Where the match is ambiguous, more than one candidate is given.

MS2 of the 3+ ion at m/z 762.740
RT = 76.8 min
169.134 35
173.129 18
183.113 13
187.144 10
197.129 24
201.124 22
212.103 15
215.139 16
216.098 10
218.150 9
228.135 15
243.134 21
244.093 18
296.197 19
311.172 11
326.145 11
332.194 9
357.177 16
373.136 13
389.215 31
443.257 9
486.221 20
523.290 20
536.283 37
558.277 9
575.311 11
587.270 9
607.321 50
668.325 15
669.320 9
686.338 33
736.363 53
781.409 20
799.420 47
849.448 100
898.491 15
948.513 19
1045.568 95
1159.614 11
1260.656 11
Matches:
- VTLEDQIVQTNPVLEAFGNAK, 99%
PTMs: none
Intensity explained: 95%
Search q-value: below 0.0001
Observed mass: 2285.198 Da
Stretches of unproven order: V1-T2, L3-D5, A20-K21
Marked peaks:
218.150: y2
332.194: y3
389.215: y4
536.283: y5
607.321: y6
736.363: y7
849.448: y8
948.513: y9
1045.568: y10
523.290: y10²⁺
1159.614: y11
1260.656: y12
201.124: b2
558.277: b5
686.338: b6
799.420: b7
898.491: b8
183.113: b2-H2O
296.197: b3-H2O
668.325: b6-H2O
781.409: b7-H2O
173.129: a2
169.134: int PV-CO
187.144: int TL-CO
197.129: int PV
212.103: int NP
215.139: int TL
216.098: int TN
228.135: int VQ
243.134: int LE
244.093: int DQ
311.172: int NPV
357.177: int DQI
373.136: int EDQ
486.221: int LEDQ

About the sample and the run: Digestion: trypsin. Frag. method: HCD.